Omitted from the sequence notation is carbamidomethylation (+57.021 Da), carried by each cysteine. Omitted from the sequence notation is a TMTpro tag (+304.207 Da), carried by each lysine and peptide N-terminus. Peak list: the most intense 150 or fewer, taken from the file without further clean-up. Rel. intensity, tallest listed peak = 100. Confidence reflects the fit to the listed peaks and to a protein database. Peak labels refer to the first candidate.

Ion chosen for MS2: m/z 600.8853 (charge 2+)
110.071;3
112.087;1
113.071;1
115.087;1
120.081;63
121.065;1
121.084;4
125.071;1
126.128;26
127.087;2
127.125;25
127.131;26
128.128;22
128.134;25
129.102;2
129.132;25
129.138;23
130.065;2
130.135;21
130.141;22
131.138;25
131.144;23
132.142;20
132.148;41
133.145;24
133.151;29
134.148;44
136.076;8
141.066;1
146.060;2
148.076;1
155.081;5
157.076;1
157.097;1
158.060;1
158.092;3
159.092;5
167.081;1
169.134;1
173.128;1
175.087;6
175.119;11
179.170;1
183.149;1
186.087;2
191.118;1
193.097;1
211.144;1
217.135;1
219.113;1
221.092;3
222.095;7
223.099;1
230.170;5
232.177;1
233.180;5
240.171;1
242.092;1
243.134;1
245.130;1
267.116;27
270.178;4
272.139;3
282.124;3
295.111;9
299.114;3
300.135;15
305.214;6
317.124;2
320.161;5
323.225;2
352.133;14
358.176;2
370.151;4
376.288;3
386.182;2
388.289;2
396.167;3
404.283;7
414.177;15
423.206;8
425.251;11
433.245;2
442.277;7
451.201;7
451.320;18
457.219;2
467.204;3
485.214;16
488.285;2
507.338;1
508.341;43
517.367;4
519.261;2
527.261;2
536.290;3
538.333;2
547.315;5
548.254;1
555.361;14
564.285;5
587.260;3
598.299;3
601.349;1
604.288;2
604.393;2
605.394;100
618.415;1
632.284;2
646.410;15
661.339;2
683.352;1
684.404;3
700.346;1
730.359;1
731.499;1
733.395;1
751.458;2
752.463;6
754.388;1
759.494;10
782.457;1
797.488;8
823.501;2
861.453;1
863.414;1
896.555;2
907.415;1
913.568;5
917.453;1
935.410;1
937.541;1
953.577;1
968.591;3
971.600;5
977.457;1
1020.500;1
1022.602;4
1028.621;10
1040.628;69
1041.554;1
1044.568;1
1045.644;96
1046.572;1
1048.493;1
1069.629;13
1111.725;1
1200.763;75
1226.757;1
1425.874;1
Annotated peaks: 175.119 (y1); 442.277 (y4); 555.361 (y5); 684.404 (y6); 797.488 (y7); 404.283 (b1); 517.367 (b2); 646.410 (b3); 759.494 (b4); 913.568 (b6); 158.092 (y1-NH3); 425.251 (y4-NH3); 538.333 (y5-NH3); 376.288 (a1); 618.415 (a3); 731.499 (a4); 1200.763 (prec); 112.087 (R-NH3 immonium); 305.214 (intact tag); 126.128 (reporter ion); 127.125 (reporter ion); 127.131 (reporter ion); 128.128 (reporter ion); 128.134 (reporter ion); 129.132 (reporter ion); 129.138 (reporter ion); 130.135 (reporter ion); 130.141 (reporter ion); 131.138 (reporter ion); 131.144 (reporter ion); 132.142 (reporter ion); 132.148 (reporter ion); 133.145 (reporter ion); 133.151 (reporter ion); 134.148 (reporter ion)
Hits:
* VIELPGIR 90%
Modifications: only the fixed ones | Molecular formula: C49[13C]7H98N12[15N]2O14 | Theoretical neutral mass: 1199.7562 Da | Precursor error: -0.2 ppm | Matched intensity: 46% | Bond coverage: 6 of 7 | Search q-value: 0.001 | Protein match: Ubiquitin carboxyl-terminal hydrolase 11 (Usp11, Q5D006) | Measured neutral mass: 1199.756 Da

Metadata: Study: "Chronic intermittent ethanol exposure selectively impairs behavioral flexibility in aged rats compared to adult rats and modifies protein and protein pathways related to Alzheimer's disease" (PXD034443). Species: Rattus norvegicus. Sample details: material: hippocampus; time: young adult (8 weeks old at start); tmt mix: ethanol gavage and water gavage rats; fraction: 12. Protein digestion was performed with trypsin. Data acquired on Q Exactive HF.